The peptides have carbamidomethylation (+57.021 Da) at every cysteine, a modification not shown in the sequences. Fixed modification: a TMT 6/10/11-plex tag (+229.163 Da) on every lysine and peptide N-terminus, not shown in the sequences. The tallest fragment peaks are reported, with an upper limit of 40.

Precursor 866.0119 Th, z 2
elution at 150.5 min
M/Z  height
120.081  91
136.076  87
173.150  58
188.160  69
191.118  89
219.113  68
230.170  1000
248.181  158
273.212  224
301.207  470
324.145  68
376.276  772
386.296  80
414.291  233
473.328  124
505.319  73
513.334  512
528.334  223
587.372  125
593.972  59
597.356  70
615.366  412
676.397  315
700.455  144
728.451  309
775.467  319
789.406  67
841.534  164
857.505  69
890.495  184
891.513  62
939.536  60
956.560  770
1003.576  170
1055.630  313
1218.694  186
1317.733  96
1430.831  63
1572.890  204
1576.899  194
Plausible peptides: {"ALNSIIDVYHK": "99%"}
Formula: C74[13C]8H133N17[15N]2O21
Precursor error: -2.3 ppm
Share of listed intensity explained: 84%
Bond coverage: 10 of 10
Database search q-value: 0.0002
Neutral mass: 1730.009 Da
Stretches of unproven order: none
Peak labels:
- y1+, 376.276
- y2+, 513.334
- y3+, 676.397
- y4+, 775.467
- y5+, 890.495
- y6+, 1003.576
- y9+, 1317.733
- y10+, 1430.831
- b1+, 301.207
- b2+, 414.291
- b3+, 528.334
- b4+, 615.366
- b5+, 728.451
- b6+, 841.534
- b7+, 956.560
- b8+, 1055.630
- b9+, 1218.694
- b4-H2O+, 597.356
- b7-NH3+, 939.536
- a1+, 273.212
- a2+, 386.296
- a4+, 587.372
- a5+, 700.455
- prec-NH3++, 857.505
- immonium Y, 136.076
- cleaved tag, 230.170

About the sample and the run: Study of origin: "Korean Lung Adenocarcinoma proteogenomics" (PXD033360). The sample was sourced from Homo sapiens. Sample details: material: lung tissue; clinical group: never-smoker lung adenocarcinoma without EGFR or ALK alteration; extract: tryptic peptides, high-pH reversed-phase fraction, global proteome; fraction: 17. The digest was prepared with trypsin. For these measurements the instrument was Q Exactive and fragmentation was done by HCD.